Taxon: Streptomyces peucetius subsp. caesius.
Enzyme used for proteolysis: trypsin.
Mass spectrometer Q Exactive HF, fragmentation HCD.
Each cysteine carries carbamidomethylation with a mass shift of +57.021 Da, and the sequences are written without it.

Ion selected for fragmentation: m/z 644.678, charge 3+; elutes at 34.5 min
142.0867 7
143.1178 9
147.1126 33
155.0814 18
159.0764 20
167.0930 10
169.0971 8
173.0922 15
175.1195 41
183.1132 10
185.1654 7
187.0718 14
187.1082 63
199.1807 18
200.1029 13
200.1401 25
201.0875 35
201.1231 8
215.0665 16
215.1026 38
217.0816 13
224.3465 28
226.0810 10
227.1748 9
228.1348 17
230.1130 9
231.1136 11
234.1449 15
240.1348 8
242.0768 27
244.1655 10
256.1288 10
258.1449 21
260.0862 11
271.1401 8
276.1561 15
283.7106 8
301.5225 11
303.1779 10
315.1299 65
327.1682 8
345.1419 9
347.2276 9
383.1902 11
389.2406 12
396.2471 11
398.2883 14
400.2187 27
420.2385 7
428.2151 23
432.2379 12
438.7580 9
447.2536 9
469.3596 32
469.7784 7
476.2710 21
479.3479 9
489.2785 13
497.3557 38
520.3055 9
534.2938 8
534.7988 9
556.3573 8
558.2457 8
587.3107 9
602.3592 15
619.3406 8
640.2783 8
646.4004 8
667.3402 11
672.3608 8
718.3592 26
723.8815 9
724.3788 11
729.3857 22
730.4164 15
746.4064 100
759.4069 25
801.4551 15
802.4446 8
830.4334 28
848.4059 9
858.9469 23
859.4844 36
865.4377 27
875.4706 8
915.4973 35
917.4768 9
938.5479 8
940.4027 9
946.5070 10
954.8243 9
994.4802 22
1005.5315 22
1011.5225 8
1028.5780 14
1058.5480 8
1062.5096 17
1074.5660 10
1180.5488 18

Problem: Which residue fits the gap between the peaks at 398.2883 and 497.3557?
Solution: Observed difference: 99.0674. Matching residue: valine (V). Residue mass: 99.0684.

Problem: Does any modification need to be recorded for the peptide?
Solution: No, nothing to report.

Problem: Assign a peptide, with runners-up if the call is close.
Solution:
#1 RIKVPGTGEEFNQSLEK - 99%

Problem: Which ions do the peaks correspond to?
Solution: 147.11: y1, 258.14: y2-H2O, 276.16: y2, 389.24: y3, 396.25: b8-H2O++, 398.29: b3, 469.36: a4, 469.78: b9++, 476.27: y4, 479.35: b4-H2O, 497.36: b4, 534.29: b10++, 534.80: b10++ isotope, 587.31: y5-NH3, 718.36: y6, 848.41: y7-NH3, 865.44: y7, 938.55: b9, 994.48: y8, 1180.55: y10

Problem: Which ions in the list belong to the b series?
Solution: b3, b4, b9 and b10.

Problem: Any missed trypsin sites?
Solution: Missed after R1 and K3; count 2.

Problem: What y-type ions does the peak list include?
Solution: y1, y2, y3, y4, y6, y7, y8 and y10.

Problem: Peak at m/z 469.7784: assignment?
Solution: At m/z 469.7784: b9++, corresponding to the first 9 residues (RIKVPGTGE), charge 2+.